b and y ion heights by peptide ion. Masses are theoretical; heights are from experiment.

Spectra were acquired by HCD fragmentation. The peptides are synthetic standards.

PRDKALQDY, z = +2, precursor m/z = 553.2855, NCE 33
924.490 12% b8
809.463 37% b7
681.404 66% b6
568.320 45% b5
497.283 29% b4
462.749 100% b8(2+)
425.167 9% y3
405.235 20% b7(2+)
369.188 16% b3
341.206 31% b6(2+)
297.108 34% y2
284.664 10% b5(2+)
254.161 18% b2
182.081 54% y1

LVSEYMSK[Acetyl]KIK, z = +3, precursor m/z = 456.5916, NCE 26
1155.608 1% y9
1068.576 1% y8
939.533 16% y7
776.470 13% y6
645.429 15% y5
627.842 25% y10(2+)
578.308 100% y9(2+)
558.397 3% y4
534.792 5% y8(2+)
470.270 20% y7(2+)
388.739 1% y6(2+)
388.292 2% y3
260.197 2% y2
213.160 11% b2
147.113 5% y1

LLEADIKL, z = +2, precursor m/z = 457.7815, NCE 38
801.472 5% y7
688.388 13% y6
559.345 9% y5
542.282 3% b5
488.308 6% y4
373.281 24% y3
356.218 3% b3
260.197 100% y2
227.175 29% b2
132.102 4% y1

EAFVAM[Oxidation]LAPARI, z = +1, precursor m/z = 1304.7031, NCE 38
640.414 29% y6
527.330 41% y5
518.261 38% b5
456.293 48% y4
447.224 36% b4
348.155 100% b3
288.203 10% y2
201.087 52% b2

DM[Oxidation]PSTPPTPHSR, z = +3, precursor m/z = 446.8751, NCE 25
979.496 7% y9
892.464 6% y8
791.416 42% y7
694.363 25% y6
645.255 1% b6
597.310 6% y5
548.202 2% b5
538.778 67% y10(2+)
496.263 29% y4
490.251 1% y9(2+)
446.735 18% y8(2+)
399.210 3% y3
396.212 100% y7(2+)
347.685 5% y6(2+)
263.070 55% b2
262.151 2% y2
248.635 11% y4(2+)
175.119 1% y1

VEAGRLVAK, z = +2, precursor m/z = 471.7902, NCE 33
843.505 62% y8
796.468 18% b8
725.430 19% b7
714.462 100% y7
643.425 14% y6
626.362 14% b6
513.278 6% b5
430.302 2% y4
422.256 19% y8(2+)
357.735 12% y7(2+)
317.218 17% y3
313.685 3% b6(2+)
300.155 2% b3
229.118 31% b2
218.150 19% y2
147.113 29% y1

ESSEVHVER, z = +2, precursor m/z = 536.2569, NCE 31
942.464 7% y8
855.432 43% y7
768.400 19% y6
639.357 51% y5
540.289 100% y4
471.736 42% y8(2+)
449.201 6% b8(2+)
433.157 13% b4
428.220 38% y7(2+)
403.230 37% y3
384.704 7% y6(2+)
320.182 20% y5(2+)
304.162 29% y2
304.114 6% b3
270.648 26% y4(2+)
217.082 26% b2
175.119 51% y1

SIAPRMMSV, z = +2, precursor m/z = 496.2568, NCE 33
874.427 4% b8
791.390 100% y7
787.395 5% b7
720.353 63% y6
623.300 4% y5
525.314 1% b5
360.680 2% y6(2+)
272.160 4% b3
205.118 8% y2
201.123 40% b2
118.086 8% y1